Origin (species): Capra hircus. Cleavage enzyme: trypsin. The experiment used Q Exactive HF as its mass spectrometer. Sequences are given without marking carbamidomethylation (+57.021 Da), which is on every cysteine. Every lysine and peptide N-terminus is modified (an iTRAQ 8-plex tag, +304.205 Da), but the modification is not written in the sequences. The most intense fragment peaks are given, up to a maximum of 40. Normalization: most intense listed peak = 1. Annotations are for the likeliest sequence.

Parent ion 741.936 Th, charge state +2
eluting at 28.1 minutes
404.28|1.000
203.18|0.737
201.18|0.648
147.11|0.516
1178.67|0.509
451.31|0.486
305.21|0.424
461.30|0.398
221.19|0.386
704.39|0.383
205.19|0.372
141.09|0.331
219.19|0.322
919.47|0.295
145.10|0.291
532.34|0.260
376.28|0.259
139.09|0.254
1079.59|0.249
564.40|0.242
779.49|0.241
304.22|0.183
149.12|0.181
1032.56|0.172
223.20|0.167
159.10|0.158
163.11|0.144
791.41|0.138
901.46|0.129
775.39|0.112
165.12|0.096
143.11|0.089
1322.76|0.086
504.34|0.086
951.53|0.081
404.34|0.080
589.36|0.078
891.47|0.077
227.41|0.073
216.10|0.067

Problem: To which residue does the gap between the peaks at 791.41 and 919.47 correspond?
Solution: Taking the difference yields 128.06, in agreement with glutamine (Q), residue mass 128.06.

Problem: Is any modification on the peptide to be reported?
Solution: No, none to report.

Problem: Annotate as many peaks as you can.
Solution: 216.10 [int SQ]; 305.21 [whole tag]; 376.28 [a1]; 404.28 [b1]; 451.31 [y1]; 461.30 [b2]; 504.34 [a3]; 532.34 [b3]; 564.40 [y2]; 589.36 [b4]; 704.39 [b5]; 779.49 [y4]; 791.41 [b6]; 901.46 [b7-H2O]; 919.47 [b7]; 951.53 [y6]; 1032.56 [b8]; 1079.59 [y8]

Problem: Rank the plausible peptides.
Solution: VGAGDSQLK
Est. probability: 0.99
Could also be: n/a

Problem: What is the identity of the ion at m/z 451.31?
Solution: At m/z 451.31 the ion is y1, which denotes the last residue (K), charge 1+.

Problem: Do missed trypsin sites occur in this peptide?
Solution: No.